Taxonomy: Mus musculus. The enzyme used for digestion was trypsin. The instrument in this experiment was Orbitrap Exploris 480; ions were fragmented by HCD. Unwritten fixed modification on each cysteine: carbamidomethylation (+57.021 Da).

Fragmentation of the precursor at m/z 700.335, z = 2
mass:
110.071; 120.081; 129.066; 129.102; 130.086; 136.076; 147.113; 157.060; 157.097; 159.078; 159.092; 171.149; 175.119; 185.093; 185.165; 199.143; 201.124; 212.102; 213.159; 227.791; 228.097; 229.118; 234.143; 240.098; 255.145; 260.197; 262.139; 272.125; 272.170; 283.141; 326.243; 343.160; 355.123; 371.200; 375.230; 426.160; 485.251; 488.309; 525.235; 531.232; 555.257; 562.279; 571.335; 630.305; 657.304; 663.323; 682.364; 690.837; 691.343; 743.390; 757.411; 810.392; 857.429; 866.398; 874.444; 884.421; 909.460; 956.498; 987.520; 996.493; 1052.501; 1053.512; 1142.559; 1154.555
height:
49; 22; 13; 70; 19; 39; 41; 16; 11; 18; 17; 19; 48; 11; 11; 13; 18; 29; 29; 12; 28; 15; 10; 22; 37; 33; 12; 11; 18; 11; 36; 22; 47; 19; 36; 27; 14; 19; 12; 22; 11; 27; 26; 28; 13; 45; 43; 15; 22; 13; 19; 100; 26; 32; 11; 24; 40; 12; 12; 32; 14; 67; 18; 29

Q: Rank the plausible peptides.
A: SSATGSVFTGCAVR [near certain]

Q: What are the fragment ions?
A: 810.392 (y7) | 1053.512 (y10) | 175.119 (y1) | 663.323 (y6) | 909.460 (y8) | 996.493 (y9) | 1154.555 (y11) | 228.097 (b3-H2O) | 562.279 (y5) | 120.081 (imm F) | 157.060 (b2-H2O)

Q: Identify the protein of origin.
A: Trans-L-3-hydroxyproline dehydratase (L3hypdh, Q9CXA2), residues 300 to 313.

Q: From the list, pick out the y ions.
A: y1, y5, y6, y7, y8, y9, y10 and y11.

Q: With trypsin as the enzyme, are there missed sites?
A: The peptide contains none.